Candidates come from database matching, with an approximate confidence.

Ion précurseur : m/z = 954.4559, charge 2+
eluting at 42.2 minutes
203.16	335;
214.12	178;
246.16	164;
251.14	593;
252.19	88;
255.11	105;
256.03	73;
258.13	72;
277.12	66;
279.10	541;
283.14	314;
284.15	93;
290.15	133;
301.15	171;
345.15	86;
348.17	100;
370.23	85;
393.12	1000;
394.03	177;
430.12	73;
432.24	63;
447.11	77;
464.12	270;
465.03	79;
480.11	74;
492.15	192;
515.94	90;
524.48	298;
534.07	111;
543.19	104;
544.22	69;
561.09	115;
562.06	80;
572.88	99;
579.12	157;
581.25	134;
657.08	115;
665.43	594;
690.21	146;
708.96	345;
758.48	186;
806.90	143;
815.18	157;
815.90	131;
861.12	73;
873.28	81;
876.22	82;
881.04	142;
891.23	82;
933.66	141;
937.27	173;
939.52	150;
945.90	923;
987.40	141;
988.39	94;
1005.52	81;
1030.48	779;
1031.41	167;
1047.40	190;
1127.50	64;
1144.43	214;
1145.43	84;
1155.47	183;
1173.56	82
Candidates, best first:
#1 FMNVSPANPGWFNRDR | 0.99
PTMs: none; Molecular formula: C85H122N26O23S; Calculated mass: 1906.8897 Da; Precursor error: +4.0 ppm; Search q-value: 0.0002; Taxon: Bacillus subtilis; Residues whose order the peaks leave open: P6-A7, P9-R14, D15-R16
Fragment matches:
203.16	335 ?;
214.12	178 ?;
246.16	164 ?;
251.14	593 a2+;
252.19	88 ?;
255.11	105 ?;
256.03	73 ?;
258.13	72 ?;
277.12	66 ?;
279.10	541 b2+;
283.14	314 ?;
284.15	93 ?;
290.15	133 y2+;
301.15	171 ?;
345.15	86 ?;
348.17	100 ?;
370.23	85 ?;
393.12	1000 b3+;
394.03	177 b3+ isotope;
430.12	73 ?;
432.24	63 ?;
447.11	77 ?;
464.12	270 a4+;
465.03	79 ?;
480.11	74 ?;
492.15	192 b4+;
515.94	90 ?;
524.48	298 y8++;
534.07	111 ?;
543.19	104 y4-NH3+;
544.22	69 ?;
561.09	115 b5-H2O+;
562.06	80 ?;
572.88	99 ?;
579.12	157 b5+;
581.25	134 y9++;
657.08	115 ?;
665.43	594 y11++;
690.21	146 ?;
708.96	345 y12++;
758.48	186 y13++;
806.90	143 ?;
815.18	157 ?;
815.90	131 ?;
861.12	73 ?;
873.28	81 ?;
876.22	82 ?;
881.04	142 y15++;
891.23	82 ?;
933.66	141 ?;
937.27	173 ?;
939.52	150 ?;
945.90	923 ?;
987.40	141 a10+;
988.39	94 ?;
1005.52	81 ?;
1030.48	779 ?;
1031.41	167 ?;
1047.40	190 y8+;
1127.50	64 ?;
1144.43	214 y9-NH3+;
1145.43	84 y9-NH3+ isotope;
1155.47	183 ?;
1173.56	82 ?

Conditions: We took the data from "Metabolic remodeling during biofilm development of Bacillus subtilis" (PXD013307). Organism: Bacillus subtilis subsp. subtilis NCIB 3610 = ATCC 6051 = DSM 10. Sample details: strain: NCIB 3610; material: pellicle biofilm cells; time: 32 h. The digest was prepared with trypsin. Which fragmentation method? HCD. Fragments were measured at unit resolution, so match them within 0.5 m/z.